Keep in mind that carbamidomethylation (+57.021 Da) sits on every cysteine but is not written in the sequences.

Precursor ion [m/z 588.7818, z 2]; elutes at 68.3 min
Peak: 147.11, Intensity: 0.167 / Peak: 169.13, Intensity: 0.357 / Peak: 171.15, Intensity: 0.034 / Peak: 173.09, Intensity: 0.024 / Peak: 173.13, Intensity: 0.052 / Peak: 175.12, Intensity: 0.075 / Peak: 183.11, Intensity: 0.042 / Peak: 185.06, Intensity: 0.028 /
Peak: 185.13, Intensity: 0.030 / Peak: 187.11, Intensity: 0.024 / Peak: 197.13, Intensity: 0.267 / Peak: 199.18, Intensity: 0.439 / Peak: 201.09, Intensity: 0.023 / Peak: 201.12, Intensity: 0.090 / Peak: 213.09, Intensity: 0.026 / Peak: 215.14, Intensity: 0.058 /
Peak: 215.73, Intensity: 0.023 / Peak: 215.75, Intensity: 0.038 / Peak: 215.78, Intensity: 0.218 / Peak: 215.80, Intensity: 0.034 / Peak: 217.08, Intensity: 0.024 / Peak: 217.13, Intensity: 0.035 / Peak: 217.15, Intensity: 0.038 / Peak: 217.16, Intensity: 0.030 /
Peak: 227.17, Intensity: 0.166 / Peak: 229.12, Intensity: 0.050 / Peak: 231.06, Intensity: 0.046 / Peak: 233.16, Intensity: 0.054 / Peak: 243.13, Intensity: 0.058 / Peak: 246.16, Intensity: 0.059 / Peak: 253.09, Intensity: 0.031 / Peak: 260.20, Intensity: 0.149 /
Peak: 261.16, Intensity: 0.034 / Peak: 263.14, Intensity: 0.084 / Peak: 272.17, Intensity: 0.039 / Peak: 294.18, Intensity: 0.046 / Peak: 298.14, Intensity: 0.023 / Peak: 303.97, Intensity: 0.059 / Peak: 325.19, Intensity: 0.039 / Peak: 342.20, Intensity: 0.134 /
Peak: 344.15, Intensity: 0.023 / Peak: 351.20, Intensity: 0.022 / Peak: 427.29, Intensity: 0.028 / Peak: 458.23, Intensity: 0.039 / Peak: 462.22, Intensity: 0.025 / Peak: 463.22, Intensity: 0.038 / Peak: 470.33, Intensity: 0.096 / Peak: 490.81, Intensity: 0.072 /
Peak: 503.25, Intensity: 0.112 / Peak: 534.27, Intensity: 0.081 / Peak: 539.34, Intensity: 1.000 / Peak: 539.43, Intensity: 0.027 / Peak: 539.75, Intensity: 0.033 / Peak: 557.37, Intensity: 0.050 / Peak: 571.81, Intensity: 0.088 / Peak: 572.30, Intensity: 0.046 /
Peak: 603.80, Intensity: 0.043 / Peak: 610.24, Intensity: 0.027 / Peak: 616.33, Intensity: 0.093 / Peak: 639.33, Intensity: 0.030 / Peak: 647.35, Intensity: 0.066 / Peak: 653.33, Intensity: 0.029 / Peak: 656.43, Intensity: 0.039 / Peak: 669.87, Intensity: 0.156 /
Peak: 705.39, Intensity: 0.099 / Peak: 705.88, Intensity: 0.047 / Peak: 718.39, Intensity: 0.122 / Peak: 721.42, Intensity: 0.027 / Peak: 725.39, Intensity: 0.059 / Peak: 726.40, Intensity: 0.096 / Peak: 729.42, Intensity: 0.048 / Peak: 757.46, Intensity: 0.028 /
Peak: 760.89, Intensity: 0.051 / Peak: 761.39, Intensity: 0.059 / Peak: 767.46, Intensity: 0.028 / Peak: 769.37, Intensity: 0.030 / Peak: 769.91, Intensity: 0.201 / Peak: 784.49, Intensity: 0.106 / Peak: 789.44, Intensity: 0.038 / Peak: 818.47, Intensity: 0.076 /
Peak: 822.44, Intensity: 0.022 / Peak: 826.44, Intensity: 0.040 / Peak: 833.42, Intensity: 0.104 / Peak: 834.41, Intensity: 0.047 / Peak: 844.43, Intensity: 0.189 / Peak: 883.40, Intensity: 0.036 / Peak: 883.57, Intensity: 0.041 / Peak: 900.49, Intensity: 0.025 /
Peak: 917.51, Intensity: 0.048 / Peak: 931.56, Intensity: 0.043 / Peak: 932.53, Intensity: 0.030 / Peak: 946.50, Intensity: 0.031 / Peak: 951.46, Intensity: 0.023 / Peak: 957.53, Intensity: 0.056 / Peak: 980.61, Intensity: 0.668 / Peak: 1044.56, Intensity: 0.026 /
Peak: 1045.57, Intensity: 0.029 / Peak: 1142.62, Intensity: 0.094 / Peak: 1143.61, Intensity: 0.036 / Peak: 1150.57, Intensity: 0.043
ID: DDLDAIEVMR [very likely]
Formula: C48H81N13O19S; Precursor mass error: -0.2 ppm; Intensity explained: 7%; Source protein: Ubiquitin carboxyl-terminal hydrolase 28 (USP28, A0A3Q1MAA7); Residues: 1064-1073; Precursor neutral mass: 1175.549 Da; Residues the ladder does not order: E7-M9
Fragment annotation:
y1 175.12
y4 534.27
y5 647.35
y6 718.39
y7 833.42
y8 946.50
b2 231.06
b3 344.15
Probably mixed in: VPPVQVSPLIK [z=2] - y1 147.11, b2 197.13, y2 260.20, b3 294.18, y4 470.33, y5 557.37, y6 656.43, y7 784.49, y9 980.61

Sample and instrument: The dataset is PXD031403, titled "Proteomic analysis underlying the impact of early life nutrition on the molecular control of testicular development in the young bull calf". The sample under study is from Bos taurus. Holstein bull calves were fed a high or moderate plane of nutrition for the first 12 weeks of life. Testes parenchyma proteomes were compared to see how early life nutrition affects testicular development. Experimental condition: material: testes parenchyma. Digestion protease: trypsin. Mass spectrometer Q Exactive, fragmentation HCD.